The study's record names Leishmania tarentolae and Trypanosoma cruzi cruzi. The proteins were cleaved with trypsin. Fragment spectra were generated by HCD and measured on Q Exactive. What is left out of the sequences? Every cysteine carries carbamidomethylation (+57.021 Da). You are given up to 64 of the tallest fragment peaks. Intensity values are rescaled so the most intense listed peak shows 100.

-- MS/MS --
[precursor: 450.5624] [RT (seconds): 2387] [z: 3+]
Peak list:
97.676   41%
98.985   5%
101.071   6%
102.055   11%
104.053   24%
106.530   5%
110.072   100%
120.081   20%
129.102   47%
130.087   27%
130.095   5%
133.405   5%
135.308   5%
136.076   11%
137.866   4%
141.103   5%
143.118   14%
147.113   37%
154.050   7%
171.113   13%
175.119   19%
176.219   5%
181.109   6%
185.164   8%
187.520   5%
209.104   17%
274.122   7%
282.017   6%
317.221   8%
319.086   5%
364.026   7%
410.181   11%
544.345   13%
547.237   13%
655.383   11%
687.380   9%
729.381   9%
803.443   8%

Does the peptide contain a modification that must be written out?
No, there is none to report.

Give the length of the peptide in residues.
Peptide length = 13 residues.

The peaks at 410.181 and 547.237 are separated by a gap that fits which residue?
Subtraction gives 137.056, which matches the residue mass of histidine (H) (137.059).

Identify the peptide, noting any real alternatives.
HASNHMQGGLGLK
Posterior probability: 99%

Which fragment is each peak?
imm H (110.072) | y1-H2O+ (129.102) | y1+ (147.113) | y1-NH3+ (130.087) | imm M (104.053) | b2+ (209.104) | GL-CO internal (143.118) | y6+ (544.345) | GL internal (171.113) | b5+ (547.237) | y7-NH3+ (655.383) | b4+ (410.181) | y8+ (803.443) | y3+ (317.221) | b5++ (274.122) | a2+ (181.109) | imm Q (101.071)

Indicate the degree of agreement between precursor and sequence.
Calculation gives m/z 450.5629, hence an error of -1.2 ppm.

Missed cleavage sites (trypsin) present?
Missed cleavages: none.

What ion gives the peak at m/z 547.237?
It is b5+ at m/z 547.237: the first 5 residues (HASNH), charge 1+.

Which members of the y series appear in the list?
y1, y3, y6 and y8.